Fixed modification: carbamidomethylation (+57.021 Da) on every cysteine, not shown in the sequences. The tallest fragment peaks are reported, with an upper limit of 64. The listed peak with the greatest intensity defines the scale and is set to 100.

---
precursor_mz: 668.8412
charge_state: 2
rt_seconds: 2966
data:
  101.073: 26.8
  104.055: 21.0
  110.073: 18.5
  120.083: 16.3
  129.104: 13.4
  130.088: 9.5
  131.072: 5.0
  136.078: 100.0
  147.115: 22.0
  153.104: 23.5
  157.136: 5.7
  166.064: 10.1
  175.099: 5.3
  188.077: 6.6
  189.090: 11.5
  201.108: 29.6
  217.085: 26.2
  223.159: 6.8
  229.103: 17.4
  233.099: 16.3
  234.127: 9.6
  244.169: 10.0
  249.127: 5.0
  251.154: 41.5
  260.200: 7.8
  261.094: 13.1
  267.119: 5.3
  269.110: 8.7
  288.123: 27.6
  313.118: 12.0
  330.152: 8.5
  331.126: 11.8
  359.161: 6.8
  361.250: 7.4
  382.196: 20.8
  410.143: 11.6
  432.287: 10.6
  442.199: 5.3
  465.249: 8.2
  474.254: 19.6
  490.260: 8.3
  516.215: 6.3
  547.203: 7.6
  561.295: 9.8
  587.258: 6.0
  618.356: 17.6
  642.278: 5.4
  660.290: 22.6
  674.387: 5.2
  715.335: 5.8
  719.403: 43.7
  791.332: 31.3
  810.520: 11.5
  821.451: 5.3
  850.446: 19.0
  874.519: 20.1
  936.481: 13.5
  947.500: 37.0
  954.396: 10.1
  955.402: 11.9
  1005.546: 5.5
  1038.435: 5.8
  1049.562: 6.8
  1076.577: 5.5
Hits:
* SEAIDFIAN[Deamidated]EVK | 0.95
Modifications: deamidation on N9
Chemical formula: C59H93N13O22
Matched intensity: 18%
Cleavages seen: 8 of 11
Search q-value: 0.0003
Residues the ladder does not order: S1-E2, N9-V11
Fragment matches: b3 288.123, b2 217.085, y1 147.115, imm(F) 120.083, y8 936.481, y1-18 129.104, a2 189.090, y5 561.295, y1-17 130.088, y4 490.260, y9 1049.562, y7 821.451, y6 674.387

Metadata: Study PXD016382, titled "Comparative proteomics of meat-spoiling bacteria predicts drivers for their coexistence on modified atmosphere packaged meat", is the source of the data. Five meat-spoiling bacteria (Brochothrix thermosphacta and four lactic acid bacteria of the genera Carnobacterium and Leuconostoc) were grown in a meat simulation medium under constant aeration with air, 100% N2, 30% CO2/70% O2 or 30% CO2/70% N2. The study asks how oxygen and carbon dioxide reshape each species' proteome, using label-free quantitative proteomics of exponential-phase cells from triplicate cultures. Sample conditions: material: bacterial cells; medium: meat simulation medium; time: exponential growth phase. The proteins had been digested by trypsin. Which instrument and fragmentation? Q Exactive HF-X and HCD.